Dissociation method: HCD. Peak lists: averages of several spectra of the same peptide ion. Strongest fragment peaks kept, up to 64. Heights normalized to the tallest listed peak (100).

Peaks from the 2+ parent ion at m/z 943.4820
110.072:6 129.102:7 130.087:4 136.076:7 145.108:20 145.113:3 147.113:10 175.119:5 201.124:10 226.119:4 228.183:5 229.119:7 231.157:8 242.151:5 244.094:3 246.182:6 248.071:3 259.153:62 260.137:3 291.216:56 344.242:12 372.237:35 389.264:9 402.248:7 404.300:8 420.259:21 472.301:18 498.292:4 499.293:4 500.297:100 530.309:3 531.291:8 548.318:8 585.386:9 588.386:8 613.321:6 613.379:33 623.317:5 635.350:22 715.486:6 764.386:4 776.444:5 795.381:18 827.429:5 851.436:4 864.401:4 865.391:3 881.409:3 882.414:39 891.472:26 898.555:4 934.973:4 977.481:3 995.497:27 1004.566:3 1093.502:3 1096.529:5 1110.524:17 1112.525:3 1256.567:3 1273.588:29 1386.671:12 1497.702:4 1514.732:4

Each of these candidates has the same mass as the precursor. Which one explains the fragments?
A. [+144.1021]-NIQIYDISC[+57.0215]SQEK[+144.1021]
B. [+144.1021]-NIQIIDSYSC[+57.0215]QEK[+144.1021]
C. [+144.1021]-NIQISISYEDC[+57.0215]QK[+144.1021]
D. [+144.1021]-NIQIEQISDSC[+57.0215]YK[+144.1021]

Result: A, [+144.1021]-NIQIYDISC[+57.0215]SQEK[+144.1021]. Matched ions (b and y): 17 for A, 11 for B, 8 for C and 8 for D.

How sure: 0.99
Identified fragments: {"immonium Y": 136.076, "cleaved tag": 145.108, "int(IS)": 201.124, "int(DI)": 229.119, "a1": 231.157, "int(IQ)": 242.151, "int(SC[+57.0215])": 248.071, "b1": 259.153, "y1": 291.216, "a2": 344.242, "b2": 372.237, "y2-H2O": 402.248, "y2": 420.259, "a3": 472.301, "b3": 500.297, "y3-H2O": 530.309, "y3-NH3": 531.291, "y3": 548.318, "a4": 585.386, "b4": 613.379, "y4": 635.350, "b5": 776.444, "y5": 795.381, "y6-H2O": 864.401, "y6-NH3": 865.391, "y6": 882.414, "b6": 891.472, "parent-NH3 2+": 934.973, "y7-H2O": 977.481, "y7": 995.497, "y8-NH3": 1093.502, "y8": 1110.524, "y9-NH3": 1256.567, "y9": 1273.588, "y10": 1386.671, "y11-NH3": 1497.702, "y11": 1514.732}